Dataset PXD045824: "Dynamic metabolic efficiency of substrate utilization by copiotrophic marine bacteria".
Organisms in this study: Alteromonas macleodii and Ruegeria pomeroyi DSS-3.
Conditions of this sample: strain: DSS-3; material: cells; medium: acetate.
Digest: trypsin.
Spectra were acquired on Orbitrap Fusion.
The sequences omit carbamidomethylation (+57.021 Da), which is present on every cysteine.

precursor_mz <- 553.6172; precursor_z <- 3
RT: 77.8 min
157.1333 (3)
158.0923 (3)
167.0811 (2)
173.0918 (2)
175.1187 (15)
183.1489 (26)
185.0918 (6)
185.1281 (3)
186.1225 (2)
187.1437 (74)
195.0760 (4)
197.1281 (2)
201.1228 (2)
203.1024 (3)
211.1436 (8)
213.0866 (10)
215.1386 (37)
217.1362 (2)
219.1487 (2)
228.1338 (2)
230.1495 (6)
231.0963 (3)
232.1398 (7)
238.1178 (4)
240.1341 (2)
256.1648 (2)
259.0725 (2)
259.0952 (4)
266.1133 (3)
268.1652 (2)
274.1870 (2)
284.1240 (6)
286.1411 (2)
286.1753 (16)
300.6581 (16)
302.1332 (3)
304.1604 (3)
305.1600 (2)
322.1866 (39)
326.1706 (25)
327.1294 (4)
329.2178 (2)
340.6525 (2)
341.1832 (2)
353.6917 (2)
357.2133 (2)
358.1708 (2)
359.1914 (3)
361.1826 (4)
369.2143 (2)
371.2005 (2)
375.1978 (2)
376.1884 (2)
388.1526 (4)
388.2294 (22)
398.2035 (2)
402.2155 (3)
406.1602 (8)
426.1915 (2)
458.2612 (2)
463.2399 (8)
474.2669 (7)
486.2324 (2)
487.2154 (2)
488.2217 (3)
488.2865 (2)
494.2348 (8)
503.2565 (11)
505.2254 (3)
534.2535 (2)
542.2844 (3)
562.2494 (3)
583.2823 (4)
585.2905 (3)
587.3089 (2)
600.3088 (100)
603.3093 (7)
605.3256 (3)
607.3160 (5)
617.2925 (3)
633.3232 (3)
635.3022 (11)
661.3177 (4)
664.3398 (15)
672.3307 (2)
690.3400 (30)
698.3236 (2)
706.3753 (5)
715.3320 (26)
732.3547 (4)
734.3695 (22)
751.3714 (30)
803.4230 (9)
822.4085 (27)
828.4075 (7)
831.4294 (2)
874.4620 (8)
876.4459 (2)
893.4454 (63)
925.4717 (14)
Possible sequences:
1. TKEEFVPIDPDNVR | 99%
Mods: none
Chemical formula: C73H115N19O25
Calculated monoisotopic mass: 1657.8312 Da
Intensity explained: 38%
Bond coverage: 11 of 13
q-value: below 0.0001
Species: Ruegeria pomeroyi
What each peak is:
158.0923	y1-NH3
175.1187	y1
230.1495	b2
274.1870	y2
300.6581	y5²⁺
326.1706	internal PID
327.1294	internal PDN
341.1832	b3-H2O
358.1708	y6²⁺
359.1914	b3
371.2005	y3-NH3
376.1884	internal EFV
388.1526	internal EEF-H2O
388.2294	y3
406.1602	internal EEF
463.2399	y8²⁺
486.2324	y4-NH3
503.2565	y4
505.2254	internal EEFV
534.2535	internal KEEF
583.2823	y5-NH3
600.3088	y5
617.2925	b5-H2O
635.3022	b5
706.3753	a6
715.3320	y6
734.3695	b6
803.4230	a7
831.4294	b7
925.4717	y8
Another precursor seems to contribute: TLAASGIGDFR, 2+, precursor 554.29. Ions: b2 215.1386, b3 286.1753, y2 322.1866, b4 357.2133, y4 494.2348, y5 607.3160, y6 664.3398, y7 751.3714, y8 822.4085, y9 893.4454